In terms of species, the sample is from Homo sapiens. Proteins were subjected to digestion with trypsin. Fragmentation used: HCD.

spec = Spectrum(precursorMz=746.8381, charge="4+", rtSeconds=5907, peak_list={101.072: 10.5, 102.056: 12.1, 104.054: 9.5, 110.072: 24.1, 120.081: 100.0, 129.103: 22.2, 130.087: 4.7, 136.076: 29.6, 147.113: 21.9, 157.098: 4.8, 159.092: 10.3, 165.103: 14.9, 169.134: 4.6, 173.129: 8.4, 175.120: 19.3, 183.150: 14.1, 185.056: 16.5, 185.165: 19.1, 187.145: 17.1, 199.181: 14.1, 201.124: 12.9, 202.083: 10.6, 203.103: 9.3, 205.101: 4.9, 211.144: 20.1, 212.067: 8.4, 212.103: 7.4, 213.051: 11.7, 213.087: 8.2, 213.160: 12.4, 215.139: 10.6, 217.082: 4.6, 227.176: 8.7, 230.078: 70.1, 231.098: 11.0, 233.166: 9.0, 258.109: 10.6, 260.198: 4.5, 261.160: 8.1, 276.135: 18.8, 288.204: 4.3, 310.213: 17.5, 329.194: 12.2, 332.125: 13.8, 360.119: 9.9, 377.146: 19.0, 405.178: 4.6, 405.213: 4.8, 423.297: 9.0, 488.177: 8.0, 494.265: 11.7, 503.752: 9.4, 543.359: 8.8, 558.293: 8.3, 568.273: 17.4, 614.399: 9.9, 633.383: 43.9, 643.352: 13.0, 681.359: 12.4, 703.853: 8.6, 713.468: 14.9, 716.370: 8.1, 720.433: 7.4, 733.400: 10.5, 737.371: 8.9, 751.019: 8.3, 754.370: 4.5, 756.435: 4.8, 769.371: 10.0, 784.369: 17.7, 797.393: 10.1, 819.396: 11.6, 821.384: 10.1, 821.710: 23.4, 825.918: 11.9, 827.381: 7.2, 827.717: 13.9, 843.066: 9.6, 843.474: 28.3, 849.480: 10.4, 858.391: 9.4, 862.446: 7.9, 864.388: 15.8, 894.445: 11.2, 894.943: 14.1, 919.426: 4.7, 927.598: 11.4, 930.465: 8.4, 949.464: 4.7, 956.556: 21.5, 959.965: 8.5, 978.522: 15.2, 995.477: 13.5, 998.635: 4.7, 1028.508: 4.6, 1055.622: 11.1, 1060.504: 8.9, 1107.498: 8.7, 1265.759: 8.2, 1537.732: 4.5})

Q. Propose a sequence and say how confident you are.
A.
  DNFQETMEAMHIMGFSHEEILSM(ox)LK [high, 99%]

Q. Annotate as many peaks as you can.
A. 147.113 = y1, 260.198 = y2, 494.265 = y4, 720.433 = y6, 849.480 = y7, 978.522 = y8, 558.293 = y9++, 703.853 = y12++, 1537.732 = y13, 769.371 = y13++, 825.918 = y14++, 894.445 = y15++, 959.965 = y16++, 995.477 = y17++, 784.369 = y20+++, 827.381 = y21+++, 230.078 = b2, 377.146 = b3, 129.103 = y1-H2O, 130.087 = y1-NH3, 737.371 = y13-CH4SO++, 862.446 = y15-CH4SO++, 212.067 = b2-H2O, 213.051 = b2-NH3, 360.119 = b3-NH3, 488.177 = b4-NH3, 202.083 = a2, 332.125 = internal MEA, 405.178 = internal FQE, 101.072 = Q immonium, 102.056 = E immonium, 104.054 = M immonium, 110.072 = H immonium, 120.081 = F immonium, 827.717 = y21+++ isotope, 894.943 = y15++ isotope

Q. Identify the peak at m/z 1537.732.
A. The signal at m/z 1537.732 is annotated y13: the last 13 residues (MGFSHEEILSMLK), charge 1+.

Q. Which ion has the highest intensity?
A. At m/z 120.081 the ion is F immonium, which denotes the immonium ion of phenylalanine.